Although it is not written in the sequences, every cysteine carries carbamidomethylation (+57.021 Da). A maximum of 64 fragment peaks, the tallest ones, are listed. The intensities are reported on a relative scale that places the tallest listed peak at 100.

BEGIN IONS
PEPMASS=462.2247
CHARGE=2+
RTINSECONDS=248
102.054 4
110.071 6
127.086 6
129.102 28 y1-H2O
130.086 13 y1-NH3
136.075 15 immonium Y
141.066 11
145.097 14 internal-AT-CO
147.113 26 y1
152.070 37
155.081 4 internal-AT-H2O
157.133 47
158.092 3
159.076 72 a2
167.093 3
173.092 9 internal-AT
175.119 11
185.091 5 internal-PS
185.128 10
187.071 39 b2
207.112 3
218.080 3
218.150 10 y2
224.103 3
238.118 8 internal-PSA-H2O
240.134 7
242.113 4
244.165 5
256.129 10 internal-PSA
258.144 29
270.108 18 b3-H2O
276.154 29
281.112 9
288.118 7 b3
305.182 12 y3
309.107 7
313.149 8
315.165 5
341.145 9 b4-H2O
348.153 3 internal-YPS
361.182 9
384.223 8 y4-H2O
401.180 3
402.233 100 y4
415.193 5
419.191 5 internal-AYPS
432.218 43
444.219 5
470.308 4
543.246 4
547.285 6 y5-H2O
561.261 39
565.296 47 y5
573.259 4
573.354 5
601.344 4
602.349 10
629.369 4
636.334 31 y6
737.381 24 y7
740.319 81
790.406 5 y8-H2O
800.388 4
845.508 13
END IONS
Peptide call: DATAYPSAK
P(correct): 90%
Elemental formula: C40H62N10O15 | Calculated mass: 922.4396 Da | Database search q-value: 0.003 | Residues the ladder does not order: D1-A2

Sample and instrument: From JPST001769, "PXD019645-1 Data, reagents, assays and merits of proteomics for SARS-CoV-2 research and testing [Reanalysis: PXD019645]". The digest was prepared with trypsin. Mass spectrometer used: Orbitrap Fusion Lumos.